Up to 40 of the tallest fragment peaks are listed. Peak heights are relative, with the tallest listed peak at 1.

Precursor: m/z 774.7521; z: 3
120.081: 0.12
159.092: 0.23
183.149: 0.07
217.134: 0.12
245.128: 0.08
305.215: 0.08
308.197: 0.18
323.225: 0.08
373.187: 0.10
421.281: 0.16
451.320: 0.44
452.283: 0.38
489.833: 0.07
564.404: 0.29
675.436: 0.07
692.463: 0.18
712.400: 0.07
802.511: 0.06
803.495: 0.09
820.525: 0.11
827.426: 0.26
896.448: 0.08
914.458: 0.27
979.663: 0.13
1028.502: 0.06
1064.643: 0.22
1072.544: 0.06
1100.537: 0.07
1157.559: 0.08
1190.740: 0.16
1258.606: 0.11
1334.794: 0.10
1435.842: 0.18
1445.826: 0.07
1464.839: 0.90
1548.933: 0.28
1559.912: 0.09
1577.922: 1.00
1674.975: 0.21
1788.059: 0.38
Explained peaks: imm. F = 120.081; imm. W = 159.092; tag ion = 305.215; internal PFQ = 373.187; y1 = 451.320; b1 = 452.283; y2 = 564.404; y3-17 = 675.436; y3 = 692.463; b3 = 712.400; y4-18 = 802.511; y4-17 = 803.495; y4 = 820.525; b4 = 827.426; b5-18 = 896.448; b5 = 914.458; y6 = 1064.643; a6 = 1072.544; b6 = 1100.537; b7 = 1157.559; b8 = 1258.606
Match: [+304.2071]-FPYDSWGTPFQQLK[+304.2071]
Reliability: confident, 99%
Mods: a TMTpro tag on the N-terminus and a TMTpro tag on K14 | Error: +0.1 ppm | Share of listed intensity explained: 44% | Backbone bonds with an ion: 11 of 13 | Protein: mitogen-activated protein kinase kinase (Map2k6, A0ABK0M3C5) | Residues: 256-269 | Taxon: Rattus norvegicus

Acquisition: Sample: Rattus norvegicus. Conditions of this sample: material: hippocampus; time: aged (70 weeks old at start); tmt mix: ethanol gavage and water gavage rats; fraction: 5. The proteins underwent trypsin digestion. Instrument used: Q Exactive HF.